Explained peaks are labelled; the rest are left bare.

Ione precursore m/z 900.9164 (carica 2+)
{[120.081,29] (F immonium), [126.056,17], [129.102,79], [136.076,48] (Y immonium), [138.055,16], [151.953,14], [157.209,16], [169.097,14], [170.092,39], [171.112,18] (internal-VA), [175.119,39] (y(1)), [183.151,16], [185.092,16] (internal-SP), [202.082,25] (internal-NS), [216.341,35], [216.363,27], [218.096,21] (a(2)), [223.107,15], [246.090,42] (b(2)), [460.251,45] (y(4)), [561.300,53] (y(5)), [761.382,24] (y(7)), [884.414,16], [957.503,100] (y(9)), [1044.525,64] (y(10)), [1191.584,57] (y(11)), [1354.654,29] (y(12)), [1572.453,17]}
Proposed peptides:
  NMNSYFSPVAETPSTR 99%
Molecular formula: C77H117N21O27S; Precursor mass error: +1.9 ppm; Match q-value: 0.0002

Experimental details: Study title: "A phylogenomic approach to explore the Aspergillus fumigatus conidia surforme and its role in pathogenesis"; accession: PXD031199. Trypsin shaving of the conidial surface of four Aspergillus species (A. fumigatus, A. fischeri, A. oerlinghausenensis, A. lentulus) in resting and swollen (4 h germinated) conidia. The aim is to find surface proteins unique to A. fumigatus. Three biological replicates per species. The sample: material: conidial surface peptides (trypsin shaving); medium: potato dextrose agar. The peptides come from proteins digested with trypsin. MS/MS acquired on Q Exactive HF.